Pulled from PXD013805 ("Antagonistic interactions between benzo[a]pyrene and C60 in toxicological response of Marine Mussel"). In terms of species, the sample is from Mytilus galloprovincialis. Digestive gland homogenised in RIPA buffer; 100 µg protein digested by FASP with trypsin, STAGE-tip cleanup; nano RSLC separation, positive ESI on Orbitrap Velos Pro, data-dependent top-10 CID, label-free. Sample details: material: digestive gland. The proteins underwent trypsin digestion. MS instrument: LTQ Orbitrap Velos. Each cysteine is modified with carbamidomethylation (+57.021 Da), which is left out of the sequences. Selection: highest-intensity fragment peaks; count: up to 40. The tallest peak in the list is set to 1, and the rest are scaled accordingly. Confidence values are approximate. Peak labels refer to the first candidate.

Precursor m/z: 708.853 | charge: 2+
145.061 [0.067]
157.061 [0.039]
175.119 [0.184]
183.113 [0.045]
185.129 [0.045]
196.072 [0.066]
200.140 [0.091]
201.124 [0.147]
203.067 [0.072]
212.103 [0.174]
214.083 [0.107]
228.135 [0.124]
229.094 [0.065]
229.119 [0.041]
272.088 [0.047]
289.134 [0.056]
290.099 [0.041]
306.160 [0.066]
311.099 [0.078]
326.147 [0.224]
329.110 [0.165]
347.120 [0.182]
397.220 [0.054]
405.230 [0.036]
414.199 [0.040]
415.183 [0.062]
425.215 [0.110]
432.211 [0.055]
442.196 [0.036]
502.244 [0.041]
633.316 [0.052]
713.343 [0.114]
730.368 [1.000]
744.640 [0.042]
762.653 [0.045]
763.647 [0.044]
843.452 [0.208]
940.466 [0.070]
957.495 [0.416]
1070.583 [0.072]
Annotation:
175.12	y1+
306.16	y2+
405.23	y3+
633.32	y5+
730.37	y6+
843.45	y7+
957.50	y8+
1070.58	y9+
145.06	b2+
347.12	b4+
289.13	y2-NH3+
502.24	y4-NH3+
713.34	y6-NH3+
940.47	y8-NH3+
214.08	b3-H2O+
329.11	b4-H2O+
442.20	b5-H2O+
200.14	IN-CO internal
201.12	DI-CO internal
203.07	SD internal
212.10	PN internal
228.14	IN internal
229.09	NN internal
229.12	DI internal
272.09	SSD-H2O internal
290.10	SSD internal
326.15	PNN internal
425.22	PNNV internal
Interpretation: GSSDINLPNNVMR (near certain)
Share of listed intensity explained: 87%
Cleavages seen: 9 of 12
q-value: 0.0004
Protein: Uncharacterized protein (MGAL_10B024961, A0A8B6GPI3)
Residues: 134-146
Protein's organism: Mytilus galloprovincialis
Measured neutral mass: 1415.691 Da